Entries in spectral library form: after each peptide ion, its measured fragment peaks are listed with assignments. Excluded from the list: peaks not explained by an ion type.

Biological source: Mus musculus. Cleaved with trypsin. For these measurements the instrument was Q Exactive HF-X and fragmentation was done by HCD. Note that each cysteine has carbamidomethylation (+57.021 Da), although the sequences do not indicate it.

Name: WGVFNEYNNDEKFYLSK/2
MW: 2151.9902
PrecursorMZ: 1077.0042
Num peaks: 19
129.1026 362 y1-H2O
136.0763 226 Y immonium
147.1136 241 y1
234.1450 925 y2
244.1087 971 b2
343.1761 683 b3
347.2303 673 y3
510.2945 530 y4
587.2637 275 b5-NH3
657.3636 429 y5
716.3030 247 b6-NH3
905.9172 605 y14++
914.4911 287 y7
955.4501 244 y15++
1067.9905 234 prec-H2O++
1068.4916 999 prec-NH3++
1143.5626 255 y9
1257.6110 398 y10
1420.6600 592 y11
Match probability: 99%

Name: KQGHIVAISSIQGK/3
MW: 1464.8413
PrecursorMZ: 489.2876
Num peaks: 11
110.0718 712 H immonium
120.0812 557 b2-H2O++
129.1026 999 y1-H2O
130.0867 288 y1-NH3
147.1131 582 y1
332.1967 307 y3
367.7201 279 b7++
451.2416 740 b4
564.3273 301 b5
619.3381 598 y6
803.4743 429 y8
Match probability: 99%

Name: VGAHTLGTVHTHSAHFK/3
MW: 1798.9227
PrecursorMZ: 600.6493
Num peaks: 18
110.0718 999 H immonium
120.0811 247 F immonium
129.1025 703 a2
130.0862 213 y1-NH3
147.1133 404 y1
157.0973 292 b2
294.1822 449 y2
365.1921 213 b4
579.3142 207 b6
589.3086 326 y5
594.6474 548 prec-H2O+++
611.3063 224 y11++
667.8585 215 y12++
718.3694 438 y13++
726.3698 322 y6
753.8868 316 b15++
818.4473 190 b9-H2O
827.4096 424 y7
Match probability: 99%